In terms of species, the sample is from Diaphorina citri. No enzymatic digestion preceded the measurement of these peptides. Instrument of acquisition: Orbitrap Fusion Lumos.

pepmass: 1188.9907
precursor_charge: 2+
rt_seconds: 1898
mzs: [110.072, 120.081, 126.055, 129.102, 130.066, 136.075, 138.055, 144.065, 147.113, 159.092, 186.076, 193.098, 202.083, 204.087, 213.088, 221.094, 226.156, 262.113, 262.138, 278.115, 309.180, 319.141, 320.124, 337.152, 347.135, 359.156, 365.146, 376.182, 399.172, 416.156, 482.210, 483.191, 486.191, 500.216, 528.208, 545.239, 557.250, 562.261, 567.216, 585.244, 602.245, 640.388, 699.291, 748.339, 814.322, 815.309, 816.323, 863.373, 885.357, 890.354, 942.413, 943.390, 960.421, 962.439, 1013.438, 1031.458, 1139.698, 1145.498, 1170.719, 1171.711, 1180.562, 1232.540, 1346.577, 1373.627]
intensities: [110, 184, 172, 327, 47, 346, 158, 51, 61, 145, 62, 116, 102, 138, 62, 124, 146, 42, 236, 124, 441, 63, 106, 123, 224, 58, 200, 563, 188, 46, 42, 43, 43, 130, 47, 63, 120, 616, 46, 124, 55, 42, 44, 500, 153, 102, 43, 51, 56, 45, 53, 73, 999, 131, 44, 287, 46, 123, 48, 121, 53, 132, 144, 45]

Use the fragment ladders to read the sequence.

Precursor record: m/z 1188.9907 | charge 2+ | neutral mass 2375.967 Da.

The y-ion series, read from the C-terminus, with a start of 19.018 (water plus a proton):
y1 147.113: +128.095 = K
y2 262.138: +115.025 = D
y3 376.182: +114.044 = N
y4 562.261: +186.079 = W
y5 748.339: +186.078 = W
y6 863.373: +115.034 = D
y7 960.421: +97.048 = P
y8 1031.458: +71.037 = A
y9 1145.498: +114.040 = N
y10 1232.540: +87.042 = S
y11 1346.577: +114.037 = N
Mass difference, last y ion to MH+: 1030.40 = a gap that this step does not resolve

b series, N-terminal residue first, counted from a proton (1.007):
b2 221.094: +220.087 = a gap, perhaps G + Y
b3 278.115: +57.021 = G
b4 365.146: +87.031 = S
b5 528.208: +163.062 = Y
b(n) 816.323: +288.115 = a gap that this step does not resolve

The complement of y 1346.577 lies 215.08 from b 816.323: a gap, perhaps N + T, or Q + S

These singly charged ions give only part of the sequence: <220.087>GSY<288.115><215.08>NSNAPDWWNDK.

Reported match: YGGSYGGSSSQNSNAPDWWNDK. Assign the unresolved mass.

- YG: calculated 220.085, observed 220.087
- GGSS: calculated 288.107, observed 288.115
- SQ: calculated 215.091, observed 215.08
The peptide's calculated mass is 2375.968 Da.

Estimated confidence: near certain, 99%
Fragment assignments:
129.10 → y1-H2O
136.08 → Y immonium
147.11 → y1
159.09 → W immonium
193.10 → a2
202.08 → internal NS
213.09 → internal PD
221.09 → b2
262.14 → y2
278.12 → b3
337.15 → a4
347.14 → b4-H2O
359.16 → y3-NH3
365.15 → b4
376.18 → y3
416.16 → internal WND
500.22 → a5
528.21 → b5
545.24 → y4-NH3
562.26 → y4
567.22 → b6-H2O
585.24 → internal PDWW
699.29 → internal PDWWN
748.34 → y5
816.32 → b9
863.37 → y6
942.41 → y7-H2O
943.39 → y7-NH3
960.42 → y7
1013.44 → y8-H2O
1031.46 → y8
1145.50 → y9
1232.54 → y10
1346.58 → y11